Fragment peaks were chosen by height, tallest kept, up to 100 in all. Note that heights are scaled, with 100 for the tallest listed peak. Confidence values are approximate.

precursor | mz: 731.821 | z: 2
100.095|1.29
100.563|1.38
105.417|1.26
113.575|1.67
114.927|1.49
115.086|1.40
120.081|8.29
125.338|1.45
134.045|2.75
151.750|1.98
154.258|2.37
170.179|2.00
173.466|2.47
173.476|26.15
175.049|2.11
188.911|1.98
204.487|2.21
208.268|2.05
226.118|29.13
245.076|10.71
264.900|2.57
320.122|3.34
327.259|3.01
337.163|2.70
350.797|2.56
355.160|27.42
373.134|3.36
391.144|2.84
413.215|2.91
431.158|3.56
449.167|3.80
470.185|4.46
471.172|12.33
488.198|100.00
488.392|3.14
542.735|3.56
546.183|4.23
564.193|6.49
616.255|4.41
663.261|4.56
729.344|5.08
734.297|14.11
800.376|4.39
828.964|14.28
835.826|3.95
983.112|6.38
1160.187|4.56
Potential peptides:
1. DGFEDVAIGAPQED, 99%
Mods: none; Molecular formula: C62H91N15O26; Share of listed intensity explained: 71%; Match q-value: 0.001; From protein: Integrin alpha-4 (ITGA4, P13612); Residues: 381-394; Neutral mass: 1461.627 Da
Marked peaks:
m/z 488.20: y4
m/z 226.12: int(PQ)
m/z 355.16: int(PQE)
m/z 734.30: b7
m/z 471.17: y4-NH3
m/z 245.08: y2-H2O
m/z 120.08: imm(F)
m/z 564.19: b5
m/z 729.34: y7
m/z 663.26: b6
m/z 470.19: y4-H2O
m/z 616.26: y6
m/z 800.38: y8
m/z 546.18: b5-H2O
m/z 449.17: b4
m/z 431.16: b4-H2O
m/z 373.13: y3-H2O
m/z 320.12: b3
m/z 391.14: y3
m/z 134.05: y1

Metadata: The sample originates from Homo sapiens. Peptides presented by HLA-DQ8 were immunopurified from one EBV-transformed B lymphoblastoid cell line to identify linear, spliced and modified peptides. The design is a single sample split into HPLC fractions, with no comparison between conditions. Sample details: material: B lymphoblastoid cells (EBV-transformed), HLA-DQ8 immunopurified peptides; extract: anti-HLA-DQ immunoaffinity, acid elution. These peptides were analyzed without prior protease digestion. Spectra were acquired on Orbitrap Fusion.